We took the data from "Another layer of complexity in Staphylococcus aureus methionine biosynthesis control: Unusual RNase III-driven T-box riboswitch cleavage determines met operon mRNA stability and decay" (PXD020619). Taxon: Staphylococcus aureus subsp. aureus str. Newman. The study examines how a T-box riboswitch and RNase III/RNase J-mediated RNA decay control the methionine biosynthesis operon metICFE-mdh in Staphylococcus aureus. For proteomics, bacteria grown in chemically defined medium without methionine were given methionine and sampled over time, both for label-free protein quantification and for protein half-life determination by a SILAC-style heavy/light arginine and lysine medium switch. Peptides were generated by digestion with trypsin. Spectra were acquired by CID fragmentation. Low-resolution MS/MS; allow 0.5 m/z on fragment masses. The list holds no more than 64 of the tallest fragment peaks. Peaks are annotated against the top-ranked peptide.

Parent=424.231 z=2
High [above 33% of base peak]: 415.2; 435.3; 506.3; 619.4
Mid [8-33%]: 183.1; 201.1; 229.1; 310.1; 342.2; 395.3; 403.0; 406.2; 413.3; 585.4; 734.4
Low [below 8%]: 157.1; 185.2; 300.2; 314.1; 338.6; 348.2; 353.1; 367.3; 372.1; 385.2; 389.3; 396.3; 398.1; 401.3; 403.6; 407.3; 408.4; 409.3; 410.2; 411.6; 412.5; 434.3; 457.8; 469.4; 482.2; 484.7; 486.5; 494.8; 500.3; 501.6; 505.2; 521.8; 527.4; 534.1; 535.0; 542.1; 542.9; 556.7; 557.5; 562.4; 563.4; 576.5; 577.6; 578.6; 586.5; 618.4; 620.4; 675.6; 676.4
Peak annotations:
mz,ion
348.2,y2
435.3,y3
506.3,y4
619.4,y5
310.1,y5++
734.4,y6
229.1,b2
342.2,b3
413.3,b4
500.3,b5
395.3,b4-H2O
201.1,a2
415.2,precursor-H2O++
396.3,b4-H2O 13C
620.4,y5 13C
Rank 1: LDLASYR[Label:13C(6)15N(4)]
Match confidence: 99%
Modified residues: a heavy SILAC label on R7
Chemical formula: C31[13C]6H60N6[15N]4O12
Bond coverage: 5 of 6
Taxon: Staphylococcus aureus
Residues the ladder does not order: Y6-R7